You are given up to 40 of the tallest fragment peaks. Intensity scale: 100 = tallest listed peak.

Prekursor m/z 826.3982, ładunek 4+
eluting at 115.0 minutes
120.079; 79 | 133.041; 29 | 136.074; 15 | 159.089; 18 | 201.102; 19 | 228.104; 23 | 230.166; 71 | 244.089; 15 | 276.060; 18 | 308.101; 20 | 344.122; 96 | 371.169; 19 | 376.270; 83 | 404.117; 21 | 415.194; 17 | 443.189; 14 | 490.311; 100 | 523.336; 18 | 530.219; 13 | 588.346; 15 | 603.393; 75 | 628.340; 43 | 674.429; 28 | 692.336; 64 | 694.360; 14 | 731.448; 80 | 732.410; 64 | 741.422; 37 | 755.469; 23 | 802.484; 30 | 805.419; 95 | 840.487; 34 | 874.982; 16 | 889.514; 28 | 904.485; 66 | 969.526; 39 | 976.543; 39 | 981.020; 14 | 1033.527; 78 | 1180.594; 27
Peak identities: 376.270 -> y1, 490.311 -> y2, 603.393 -> y3, 674.429 -> y4, 731.448 -> y5, 802.484 -> y6, 889.514 -> y7, 976.543 -> y8, 692.336 -> b4, 805.419 -> b5, 904.485 -> b6, 1033.527 -> b7, 1180.594 -> b8, 628.340 -> b4-CH4SO, 741.422 -> b5-CH4SO, 840.487 -> b6-CH4SO, 969.526 -> b7-CH4SO, 244.089 -> int(DQ), 276.060 -> int(C[Carbamidomethyl]D), 308.101 -> int(FC[Carbamidomethyl]), 344.122 -> int(PMD), 404.117 -> int(C[Carbamidomethyl]DQ), 443.189 -> int(PMDV), 530.219 -> int(PMDVS), 120.079 -> immonium F, 133.041 -> immonium C(cam), 230.166 -> cleaved tag
Peptide call: [TMT6plex]-M[Oxidation]LSDLVEFC[Carbamidomethyl]DQMGLPMDVSSAGALNK[TMT6plex] 99%
Modified residues: a TMT 6/10/11-plex tag on the N-terminus, oxidation on M1, carbamidomethylation on C9 and a TMT 6/10/11-plex tag on K26
Formula: C135[13C]8H234N32[15N]2O46S4
Calculated monoisotopic mass: 3301.6108 Da
Precursor error: -14.3 ppm
Source protein: DIS3-like exonuclease 2 (Dis3l2, Q8CI75)
Protein positions: 615-640
Precursor neutral mass: 3301.564 Da
Order taken from the database: M1-D4, C9-V18

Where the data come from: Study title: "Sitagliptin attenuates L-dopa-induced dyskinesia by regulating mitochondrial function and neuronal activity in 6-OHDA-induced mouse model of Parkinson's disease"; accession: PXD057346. Taxonomy: Mus musculus. enzyme=trypsin. Note that the data were acquired on Orbitrap Exploris 240 with HCD fragmentation.